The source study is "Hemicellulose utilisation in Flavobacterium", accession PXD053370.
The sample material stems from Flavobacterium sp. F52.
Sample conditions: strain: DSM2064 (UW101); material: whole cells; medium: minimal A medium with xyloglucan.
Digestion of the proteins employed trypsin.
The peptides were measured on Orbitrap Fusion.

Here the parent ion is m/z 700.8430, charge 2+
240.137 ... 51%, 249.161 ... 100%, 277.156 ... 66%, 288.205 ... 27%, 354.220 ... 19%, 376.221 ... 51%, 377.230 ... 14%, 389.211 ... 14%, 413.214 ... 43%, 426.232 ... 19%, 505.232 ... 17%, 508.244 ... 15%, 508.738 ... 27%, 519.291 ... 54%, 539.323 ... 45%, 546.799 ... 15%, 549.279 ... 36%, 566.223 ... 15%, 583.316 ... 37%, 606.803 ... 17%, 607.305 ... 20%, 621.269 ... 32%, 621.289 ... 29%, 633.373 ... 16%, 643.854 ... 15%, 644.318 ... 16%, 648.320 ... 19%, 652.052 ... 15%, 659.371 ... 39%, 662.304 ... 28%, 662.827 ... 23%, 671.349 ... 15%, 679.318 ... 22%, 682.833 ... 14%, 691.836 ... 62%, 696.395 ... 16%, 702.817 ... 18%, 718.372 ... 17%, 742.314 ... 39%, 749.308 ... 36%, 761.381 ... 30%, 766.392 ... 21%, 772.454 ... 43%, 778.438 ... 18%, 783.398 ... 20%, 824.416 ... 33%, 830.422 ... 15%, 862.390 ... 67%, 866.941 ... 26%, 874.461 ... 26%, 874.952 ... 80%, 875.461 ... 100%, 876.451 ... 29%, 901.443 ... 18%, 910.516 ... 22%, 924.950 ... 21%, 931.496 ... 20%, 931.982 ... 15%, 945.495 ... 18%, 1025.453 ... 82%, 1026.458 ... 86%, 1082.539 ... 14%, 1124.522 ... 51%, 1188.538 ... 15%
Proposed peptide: YIVYLEDWGDK
Confidence: high
Mods: none
Mass error: +3.9 ppm
Cleavages seen: 5 of 10
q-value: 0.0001
Measured neutral mass: 1399.671 Da
Order taken from the database: Y1-I2, E6-D7, W8-K11
Assigned peaks:
y4 505.232
y6 749.308
y7 862.390
y8 1025.453
y9 1124.522
b2 277.156
b3 376.221
a2 249.161
p-H2O^2 691.836
y8+i 1026.458